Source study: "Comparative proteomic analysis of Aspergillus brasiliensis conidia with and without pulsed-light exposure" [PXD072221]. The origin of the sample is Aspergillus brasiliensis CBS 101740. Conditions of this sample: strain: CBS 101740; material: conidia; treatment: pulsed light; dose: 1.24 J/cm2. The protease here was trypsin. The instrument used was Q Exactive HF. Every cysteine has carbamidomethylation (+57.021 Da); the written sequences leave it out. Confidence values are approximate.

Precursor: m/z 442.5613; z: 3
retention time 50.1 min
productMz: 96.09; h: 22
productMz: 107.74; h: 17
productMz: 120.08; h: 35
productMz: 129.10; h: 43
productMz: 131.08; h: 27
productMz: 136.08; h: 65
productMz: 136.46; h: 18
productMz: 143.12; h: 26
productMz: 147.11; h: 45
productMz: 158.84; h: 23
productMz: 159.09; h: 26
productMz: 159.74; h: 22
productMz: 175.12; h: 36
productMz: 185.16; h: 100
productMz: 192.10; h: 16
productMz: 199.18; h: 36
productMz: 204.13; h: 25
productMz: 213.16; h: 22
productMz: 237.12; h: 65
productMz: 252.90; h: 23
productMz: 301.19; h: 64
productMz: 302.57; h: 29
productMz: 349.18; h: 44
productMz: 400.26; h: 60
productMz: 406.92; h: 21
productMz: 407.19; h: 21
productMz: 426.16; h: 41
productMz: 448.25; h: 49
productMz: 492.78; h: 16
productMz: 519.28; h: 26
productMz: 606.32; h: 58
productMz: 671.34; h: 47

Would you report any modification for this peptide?
Negative.

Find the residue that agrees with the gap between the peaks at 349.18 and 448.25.
Peak-to-peak difference 99.07; matches valine (V), residue mass 99.07.

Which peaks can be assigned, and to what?
175.12,y1
349.18,y3
448.25,y4
519.28,y5
606.32,y6
407.19,b4
237.12,a2
136.08,immonium Y

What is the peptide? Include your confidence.
#1 TYAAEIASAVSSR - 0.99

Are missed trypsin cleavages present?
The peptide contains none.

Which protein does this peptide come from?
Ribosomal protein L32e (ASPBRDRAFT_162626, A0A1L9U5G0), residues 92 to 104.

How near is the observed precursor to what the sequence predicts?
With a calculated m/z of 442.5614, the error comes to -0.2 ppm.

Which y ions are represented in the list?
y1, y3, y4, y5 and y6.